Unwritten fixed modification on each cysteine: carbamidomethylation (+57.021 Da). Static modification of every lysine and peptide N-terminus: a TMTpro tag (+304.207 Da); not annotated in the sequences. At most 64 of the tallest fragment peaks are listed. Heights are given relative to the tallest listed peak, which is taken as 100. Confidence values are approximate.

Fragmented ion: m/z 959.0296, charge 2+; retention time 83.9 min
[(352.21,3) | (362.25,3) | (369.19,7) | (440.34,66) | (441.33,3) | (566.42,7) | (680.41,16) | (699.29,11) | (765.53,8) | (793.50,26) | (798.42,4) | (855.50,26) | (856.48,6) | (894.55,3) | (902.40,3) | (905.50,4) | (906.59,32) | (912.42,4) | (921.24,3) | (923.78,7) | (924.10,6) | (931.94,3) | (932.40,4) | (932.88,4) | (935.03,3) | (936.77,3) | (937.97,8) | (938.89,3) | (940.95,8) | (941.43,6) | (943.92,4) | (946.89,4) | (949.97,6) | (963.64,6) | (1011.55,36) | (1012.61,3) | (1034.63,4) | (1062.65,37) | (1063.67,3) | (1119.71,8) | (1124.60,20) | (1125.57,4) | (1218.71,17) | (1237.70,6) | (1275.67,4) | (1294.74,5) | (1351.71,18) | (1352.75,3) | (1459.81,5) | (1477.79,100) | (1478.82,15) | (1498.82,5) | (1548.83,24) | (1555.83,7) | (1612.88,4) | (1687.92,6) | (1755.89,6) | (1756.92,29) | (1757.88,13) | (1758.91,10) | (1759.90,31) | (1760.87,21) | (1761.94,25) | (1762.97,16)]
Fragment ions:
- 369.19: y3 +PPR
- 440.34: y4 +A
- 699.29: y7 +GSD
- 798.42: y8 +V
- 855.50: y9 +G
- 1011.55: y11 +GV
- 1124.60: y12 +L
- 1237.70: y13 +I
- 1294.74: y14 +G
- 1351.71: y15 +G
- 1498.82: y16 +F
- 1555.83: y17 +G
- 362.25: b1 +G
- 566.42: b3 +GF
- 680.41: b5 +GG
- 793.50: b6 +I
- 906.59: b7 +L
- 963.64: b8 +G
- 1062.65: b9 +V
- 1119.71: b10 +G
- 1218.71: b11 +V
- 1275.67: b12 +G
- 1477.79: b14 +SD
- 1548.83: b15 +A
- 352.21: y3-NH3
- 1459.81: b14-H2O
- 765.53: a6
- 1034.63: a9
- 949.97: p-H2O^2
- 441.33: y4+i
- 856.48: y9+i
- 1012.61: y11+i
- 1063.67: b9+i
- 1125.57: y12+i
- 1352.75: y15+i
- 1478.82: b14+i
Putative peptide: GGFGGILGVGVGSDAPPR - 0.99
Modified residues: only the fixed ones
Calculated mass: 1916.0441 Da
Error: +0.3 ppm
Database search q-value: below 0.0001
Measured neutral mass: 1916.045 Da
Residues whose order the peaks leave open: S13-D14, P16-R18

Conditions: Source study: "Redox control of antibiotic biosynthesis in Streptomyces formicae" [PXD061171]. Biological source: Streptomyces formicae. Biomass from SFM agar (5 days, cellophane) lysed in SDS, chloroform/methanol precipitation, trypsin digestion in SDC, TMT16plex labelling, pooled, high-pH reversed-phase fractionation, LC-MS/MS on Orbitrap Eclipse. Conditions of this sample: material: whole-cell biomass; medium: SFM agar; time: 5 days growth. Digestion: trypsin. Precursors were fragmented using CID; instrument: Orbitrap Eclipse. Expect fragment mass errors of up to 0.5 m/z.